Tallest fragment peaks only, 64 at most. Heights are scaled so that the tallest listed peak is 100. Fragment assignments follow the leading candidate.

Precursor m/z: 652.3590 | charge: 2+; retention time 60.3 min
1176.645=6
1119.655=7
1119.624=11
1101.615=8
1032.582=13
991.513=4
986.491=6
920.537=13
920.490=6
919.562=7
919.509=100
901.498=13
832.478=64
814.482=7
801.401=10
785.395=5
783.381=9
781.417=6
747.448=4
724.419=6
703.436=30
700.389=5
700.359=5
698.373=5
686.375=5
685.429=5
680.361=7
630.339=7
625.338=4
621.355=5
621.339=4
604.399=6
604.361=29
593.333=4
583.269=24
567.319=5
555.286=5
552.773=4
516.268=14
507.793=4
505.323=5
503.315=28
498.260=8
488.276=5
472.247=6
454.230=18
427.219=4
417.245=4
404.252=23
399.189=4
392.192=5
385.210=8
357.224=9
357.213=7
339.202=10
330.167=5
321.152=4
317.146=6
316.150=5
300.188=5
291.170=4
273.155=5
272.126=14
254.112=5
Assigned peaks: y8 at 832.478; y9 +S at 919.509; y10 +L at 1032.582; y11 +S at 1119.624; b3 +SPS at 272.126; b4 +L at 385.210; b5 +S at 472.247; y8-H2O at 814.482; y9-H2O at 901.498; y10-H2O++ at 507.793; y11-H2O at 1101.615; b3-H2O at 254.112; b5-H2O at 454.230; a4 at 357.213
Plausible peptides:
1. SPSLSPSLSLTSK, probability 0.90
PTMs: none
Error: +0.3 ppm
Cleavages seen: 4 of 12
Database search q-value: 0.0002
Measured neutral mass: 1302.703 Da
Stretches of unproven order: S1-P2, P6-K13

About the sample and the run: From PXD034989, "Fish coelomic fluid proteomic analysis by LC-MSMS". Digested with trypsin. Tandem mass spectra were obtained on timsTOF Pro.